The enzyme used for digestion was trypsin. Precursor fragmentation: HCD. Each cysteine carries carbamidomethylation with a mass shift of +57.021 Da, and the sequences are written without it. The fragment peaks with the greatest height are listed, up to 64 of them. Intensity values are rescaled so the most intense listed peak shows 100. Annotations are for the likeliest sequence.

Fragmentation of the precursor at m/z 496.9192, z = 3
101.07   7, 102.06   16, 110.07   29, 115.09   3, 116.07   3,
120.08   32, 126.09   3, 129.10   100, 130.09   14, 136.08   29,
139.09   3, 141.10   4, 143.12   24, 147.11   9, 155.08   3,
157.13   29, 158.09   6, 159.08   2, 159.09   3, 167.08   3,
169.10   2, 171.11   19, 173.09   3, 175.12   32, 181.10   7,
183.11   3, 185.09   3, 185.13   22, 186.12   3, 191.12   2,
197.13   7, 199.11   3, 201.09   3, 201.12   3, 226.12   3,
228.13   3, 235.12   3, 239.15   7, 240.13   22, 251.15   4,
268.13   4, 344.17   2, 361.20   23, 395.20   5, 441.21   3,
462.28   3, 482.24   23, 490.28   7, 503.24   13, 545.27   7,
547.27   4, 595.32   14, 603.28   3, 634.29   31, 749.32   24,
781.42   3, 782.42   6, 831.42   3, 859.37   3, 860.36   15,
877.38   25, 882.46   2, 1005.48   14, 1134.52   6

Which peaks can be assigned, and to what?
{"175.12": "y1 +R", "361.20": "y2 +W", "547.27": "y4 +GE", "634.29": "y5 +S", "749.32": "y6 +D", "877.38": "y7 +Q", "1005.48": "y8 +K", "503.24": "y8(2+)", "1134.52": "y9 +E", "603.28": "y10(2+) +A", "185.13": "b2 +LA", "158.09": "y1-17", "344.17": "y2-17", "859.37": "y7-18", "860.36": "y7-17", "157.13": "a2", "101.07": "Q immonium", "102.06": "E immonium", "159.09": "W immonium"}

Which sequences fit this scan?
LAVAEKQDSGEWR
ID confidence: 0.99

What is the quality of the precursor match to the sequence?
Error in ppm: -0.7 (calculated m/z 496.9196).

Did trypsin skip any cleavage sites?
Cleavage was missed after K6, for a total of 1.

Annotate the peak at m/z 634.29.
m/z 634.29 is due to y5, that is, the last 5 residues (SGEWR), charge 1+.